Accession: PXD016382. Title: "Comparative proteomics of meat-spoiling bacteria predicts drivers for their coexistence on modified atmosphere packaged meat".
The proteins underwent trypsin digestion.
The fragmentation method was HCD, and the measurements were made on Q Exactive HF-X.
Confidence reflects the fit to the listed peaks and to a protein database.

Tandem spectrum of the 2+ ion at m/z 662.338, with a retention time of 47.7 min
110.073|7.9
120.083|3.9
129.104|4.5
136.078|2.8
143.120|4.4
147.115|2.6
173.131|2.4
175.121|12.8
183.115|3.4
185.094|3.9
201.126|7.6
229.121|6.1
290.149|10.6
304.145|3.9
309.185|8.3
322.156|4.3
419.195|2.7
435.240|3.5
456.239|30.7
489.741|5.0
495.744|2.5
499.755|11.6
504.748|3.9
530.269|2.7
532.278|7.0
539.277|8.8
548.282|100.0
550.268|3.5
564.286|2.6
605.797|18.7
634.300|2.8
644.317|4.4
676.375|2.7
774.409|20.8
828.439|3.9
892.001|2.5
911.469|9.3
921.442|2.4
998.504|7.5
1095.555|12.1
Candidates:
  IDPSHLELEDR [0.99]
PTMs: none; Explained intensity: 82%; From protein: Small ribosomal subunit protein uS5 (rpsE, A0AAW9JV27); Location: 4-14; Observed mass: 1322.661 Da; Specificity: one end was not made by the enzyme; Order taken from the database: L6-E7
Marked peaks:
110.073|7.9 [H immonium]
120.083|3.9 [none]
129.104|4.5 [none]
136.078|2.8 [none]
143.120|4.4 [none]
147.115|2.6 [none]
173.131|2.4 [none]
175.121|12.8 [y1]
183.115|3.4 [none]
185.094|3.9 [int. PS]
201.126|7.6 [a2]
229.121|6.1 [b2]
290.149|10.6 [y2]
304.145|3.9 [int. PSH-H2O]
309.185|8.3 [none]
322.156|4.3 [int. PSH]
419.195|2.7 [y3]
435.240|3.5 [int. PSHL]
456.239|30.7 [y7^2]
489.741|5.0 [none]
495.744|2.5 [none]
499.755|11.6 [y8^2]
504.748|3.9 [none]
530.269|2.7 [none]
532.278|7.0 [y4]
539.277|8.8 [y9-H2O^2]
548.282|100.0 [y9^2]
550.268|3.5 [b5]
564.286|2.6 [int. PSHLE]
605.797|18.7 [y10^2]
634.300|2.8 [none]
644.317|4.4 [none]
676.375|2.7 [none]
774.409|20.8 [y6]
828.439|3.9 [none]
892.001|2.5 [none]
911.469|9.3 [y7]
921.442|2.4 [none]
998.504|7.5 [y8]
1095.555|12.1 [y9]